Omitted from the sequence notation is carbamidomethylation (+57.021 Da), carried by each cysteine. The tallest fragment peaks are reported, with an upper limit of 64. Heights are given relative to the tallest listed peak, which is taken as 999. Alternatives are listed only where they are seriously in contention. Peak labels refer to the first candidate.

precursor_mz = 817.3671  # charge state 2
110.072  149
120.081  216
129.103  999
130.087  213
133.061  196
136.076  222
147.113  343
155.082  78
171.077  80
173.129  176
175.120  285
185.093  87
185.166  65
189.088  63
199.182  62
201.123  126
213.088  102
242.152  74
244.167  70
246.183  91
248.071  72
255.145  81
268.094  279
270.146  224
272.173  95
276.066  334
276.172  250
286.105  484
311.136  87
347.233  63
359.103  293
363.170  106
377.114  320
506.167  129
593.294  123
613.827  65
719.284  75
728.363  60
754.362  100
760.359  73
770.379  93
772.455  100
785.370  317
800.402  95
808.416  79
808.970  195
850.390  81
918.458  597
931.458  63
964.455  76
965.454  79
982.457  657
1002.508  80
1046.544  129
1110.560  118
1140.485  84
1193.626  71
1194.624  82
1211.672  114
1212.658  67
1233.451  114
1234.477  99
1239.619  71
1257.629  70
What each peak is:
- Imm-F, 120.08
- y1-H2O, 129.10
- y1-NH3, 130.09
- y1, 147.11
- y2, 246.18
- a2, 248.07
- b2, 276.07
- y3, 347.23
- b3-H2O, 359.10
- b3, 377.11
- b4-H2O, 506.17
- y6, 770.38
- prec-CH4SO^2+, 785.37
- y8-CH4SO, 918.46
- y8-H2O, 964.46
- y8-H2O iso1, 965.45
- y8, 982.46
- y9, 1110.56
- b9, 1140.49
- y10-CH4SO, 1193.63
- y10-CH4SO iso1, 1194.62
- y10-H2O, 1239.62
- y10, 1257.63
Proposed peptides: {"DCTFKPDFEM(ox)TVK": "99%"}
Mods: oxidation on M10
Molecular formula: C71H108N16O24S2
Bonds covered: 9 of 12
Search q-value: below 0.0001
Protein: Isoform 3 of Dystonin (DST, Q03001-3)
Position in protein: 1875-1887
Taxon: Homo sapiens
Residues the ladder does not order: D1-C2, P6-D7, F8-E9

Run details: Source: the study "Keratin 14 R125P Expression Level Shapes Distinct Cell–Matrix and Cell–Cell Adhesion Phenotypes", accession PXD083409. The sample derives from Homo sapiens. Sample conditions: material: integrin adhesion complexes from keratinocytes; time: 72 h culture; extract: DTBP-crosslinked integrin adhesion complex isolation, in-gel trypsin digestion. Protease for the digest: trypsin. Note that the instrument was Q Exactive HF.